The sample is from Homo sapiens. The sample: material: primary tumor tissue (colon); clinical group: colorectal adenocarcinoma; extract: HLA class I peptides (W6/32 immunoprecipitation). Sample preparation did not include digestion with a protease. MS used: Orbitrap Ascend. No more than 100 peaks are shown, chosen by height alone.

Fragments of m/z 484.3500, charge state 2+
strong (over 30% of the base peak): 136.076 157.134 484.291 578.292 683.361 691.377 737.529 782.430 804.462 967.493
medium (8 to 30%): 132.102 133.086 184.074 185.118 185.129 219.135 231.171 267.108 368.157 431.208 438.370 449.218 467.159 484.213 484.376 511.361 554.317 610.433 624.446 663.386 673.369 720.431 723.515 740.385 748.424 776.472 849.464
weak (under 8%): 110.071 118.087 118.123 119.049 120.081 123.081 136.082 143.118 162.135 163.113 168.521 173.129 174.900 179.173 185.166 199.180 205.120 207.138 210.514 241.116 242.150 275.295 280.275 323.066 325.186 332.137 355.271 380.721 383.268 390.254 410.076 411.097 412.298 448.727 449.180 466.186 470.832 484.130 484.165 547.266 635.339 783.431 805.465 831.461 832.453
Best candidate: ILKGVILVI
How sure: probable
Intensity explained: 9%
Protein match: Transmembrane anterior posterior transformation protein 1 homolog (TAPT1, Q6NXT6)
Protein positions: 163-171
Organism: Homo sapiens
Measured neutral mass: 966.685 Da
Order not fixed by the main ion series: I1-K3, G4-V5
Peak assignments: y1 132.102, a2 199.180, y2 231.171, b3 355.271, b5 511.361, b6 624.446, b7 737.529